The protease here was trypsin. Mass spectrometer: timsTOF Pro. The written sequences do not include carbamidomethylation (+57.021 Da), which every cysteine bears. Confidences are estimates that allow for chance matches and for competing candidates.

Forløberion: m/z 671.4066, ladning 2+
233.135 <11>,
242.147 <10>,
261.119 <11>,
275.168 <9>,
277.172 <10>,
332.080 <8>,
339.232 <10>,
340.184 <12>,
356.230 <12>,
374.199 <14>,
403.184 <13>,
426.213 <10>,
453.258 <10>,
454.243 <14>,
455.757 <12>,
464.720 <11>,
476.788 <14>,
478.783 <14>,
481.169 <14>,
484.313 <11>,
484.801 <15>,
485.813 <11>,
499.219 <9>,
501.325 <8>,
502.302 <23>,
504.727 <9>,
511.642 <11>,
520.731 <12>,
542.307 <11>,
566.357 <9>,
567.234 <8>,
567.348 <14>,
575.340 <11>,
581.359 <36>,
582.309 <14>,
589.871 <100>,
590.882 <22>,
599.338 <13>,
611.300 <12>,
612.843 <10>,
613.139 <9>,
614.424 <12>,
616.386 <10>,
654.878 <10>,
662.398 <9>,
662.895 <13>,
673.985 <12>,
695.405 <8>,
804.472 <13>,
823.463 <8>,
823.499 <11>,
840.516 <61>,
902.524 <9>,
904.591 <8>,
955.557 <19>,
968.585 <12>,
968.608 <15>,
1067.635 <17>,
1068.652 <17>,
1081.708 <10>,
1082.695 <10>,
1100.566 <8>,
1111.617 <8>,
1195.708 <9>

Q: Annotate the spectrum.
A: 275.168 is y2 +QK, 614.424 is y5 +IIL, 840.516 is y7 +PE, 968.608 is y8 +K, 484.801 is y8++, 1081.708 is y9 +L, 589.871 is y10++ +P, 261.119 is b2 +YP, 374.199 is b3 +L, 502.302 is b4 +K, 1067.635 is b9, 1195.708 is b10 +Q, 484.313 is y4-NH3, 823.499 is y7-NH3, 581.359 is y10-NH3++, 823.463 is b7-H2O, 662.398 is precursor-H2O++, 662.895 is precursor-NH3++, 242.147 is int(LQ), 340.184 is int(PEI)

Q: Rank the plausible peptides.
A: YPLKPEIILQK
Confidence: 99%

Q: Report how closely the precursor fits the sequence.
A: Calculated m/z 671.4107 implies an error of -6.1 ppm.

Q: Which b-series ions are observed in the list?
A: b2, b3, b4, b9 and b10.